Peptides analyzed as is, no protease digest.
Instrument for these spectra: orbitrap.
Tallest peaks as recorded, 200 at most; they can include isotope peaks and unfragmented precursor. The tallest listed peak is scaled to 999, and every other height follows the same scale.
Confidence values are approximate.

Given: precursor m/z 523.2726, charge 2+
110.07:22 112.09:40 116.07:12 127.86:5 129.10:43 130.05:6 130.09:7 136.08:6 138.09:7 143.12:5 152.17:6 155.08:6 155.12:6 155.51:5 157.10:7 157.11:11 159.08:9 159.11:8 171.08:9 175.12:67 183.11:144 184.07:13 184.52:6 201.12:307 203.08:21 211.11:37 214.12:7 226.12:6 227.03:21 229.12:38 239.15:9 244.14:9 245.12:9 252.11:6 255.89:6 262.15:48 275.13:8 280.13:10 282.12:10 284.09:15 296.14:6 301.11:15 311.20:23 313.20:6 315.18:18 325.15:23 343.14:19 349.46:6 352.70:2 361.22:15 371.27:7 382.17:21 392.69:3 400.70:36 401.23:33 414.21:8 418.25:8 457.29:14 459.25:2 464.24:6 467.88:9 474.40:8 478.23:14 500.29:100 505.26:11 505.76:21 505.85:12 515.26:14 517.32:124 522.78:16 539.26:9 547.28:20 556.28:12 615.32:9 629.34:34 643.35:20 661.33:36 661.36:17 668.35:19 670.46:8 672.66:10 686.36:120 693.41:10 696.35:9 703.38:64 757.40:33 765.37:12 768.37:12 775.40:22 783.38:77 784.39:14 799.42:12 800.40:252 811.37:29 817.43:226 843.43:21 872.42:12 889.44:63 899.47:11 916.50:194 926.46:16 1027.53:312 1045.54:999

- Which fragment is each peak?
  112.09  imm R-NH3
157.11  y1-H2O
175.12  y1
201.12  a2
211.11  b2-H2O
214.12  VN internal
229.12  b2
244.14  y2-H2O
245.12  y2-NH3
262.15  y2
301.11  NGE internal
325.15  b3-H2O
382.17  b4-H2O
400.70  y7-NH3++
401.23  y3-NH3
418.25  y3
500.29  y4-NH3
517.32  y4
629.34  y5-NH3
686.36  y6-NH3
703.38  y6
784.39  b7
799.42  y7-H2O
800.40  y7-NH3
817.43  y7
899.47  y8-NH3
916.50  y8
1045.54  p

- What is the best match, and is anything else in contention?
  - EVNGEVRSR (very high)

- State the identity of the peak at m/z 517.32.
  The peak at m/z 517.32 is y4: the last 4 residues (VRSR), charge 1+.

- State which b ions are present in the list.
  b2 and b7.